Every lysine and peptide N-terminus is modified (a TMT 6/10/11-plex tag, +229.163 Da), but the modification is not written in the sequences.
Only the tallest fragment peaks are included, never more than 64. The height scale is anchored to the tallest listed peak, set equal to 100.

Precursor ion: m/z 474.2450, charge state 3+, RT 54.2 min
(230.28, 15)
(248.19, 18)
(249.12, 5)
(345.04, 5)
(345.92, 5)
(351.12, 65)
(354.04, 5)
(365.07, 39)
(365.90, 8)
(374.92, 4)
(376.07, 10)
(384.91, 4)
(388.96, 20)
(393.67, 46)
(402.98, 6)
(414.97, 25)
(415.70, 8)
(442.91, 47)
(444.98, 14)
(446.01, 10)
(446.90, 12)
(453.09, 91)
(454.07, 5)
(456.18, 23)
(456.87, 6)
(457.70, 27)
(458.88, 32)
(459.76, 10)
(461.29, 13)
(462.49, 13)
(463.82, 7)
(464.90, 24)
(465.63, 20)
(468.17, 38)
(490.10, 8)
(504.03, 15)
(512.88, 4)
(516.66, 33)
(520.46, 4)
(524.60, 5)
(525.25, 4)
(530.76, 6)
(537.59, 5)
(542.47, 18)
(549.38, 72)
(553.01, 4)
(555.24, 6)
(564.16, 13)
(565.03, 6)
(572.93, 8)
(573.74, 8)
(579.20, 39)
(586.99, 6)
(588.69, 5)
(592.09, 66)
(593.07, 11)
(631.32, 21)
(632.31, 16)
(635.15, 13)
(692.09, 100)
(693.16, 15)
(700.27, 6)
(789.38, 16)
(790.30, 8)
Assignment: TNFHGMDLTR [99%]
Modified residues: only the fixed ones
Formula: C58[13C]4H98N17[15N]O18S
Theoretical neutral mass: 1419.7132 Da
Error: -0.0 ppm
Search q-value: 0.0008
Organism: Homo sapiens
Measured neutral mass: 1419.713 Da
Assigned peaks: y3 388.96, y4 504.03, y5 635.15, y6 692.09, y7++ 414.97, b2 444.98, b3 592.09, b4++ 365.07, b5++ 393.67, b6++ 458.88, b7++ 516.66, a3 or b8-H2O++ 564.16, parent-H2O+++ 468.17, b3 iso1 593.07, y6 iso1 693.16

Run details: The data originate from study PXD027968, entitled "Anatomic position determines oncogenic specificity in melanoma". Sample: Homo sapiens. Conditions of this sample: strain: WM3918; material: melanoma cells; genotype: CRKL overexpression; extract: anti-V5 immunoprecipitation; multiplexed groups: V5-tagged CRKL bait (6 replicates) and untagged CRKL control (5 replicates). The sample was digested using trypsin. Recorded with CID fragmentation (instrument: Orbitrap Fusion Lumos). The fragment scans are low resolution (about ±0.5 m/z).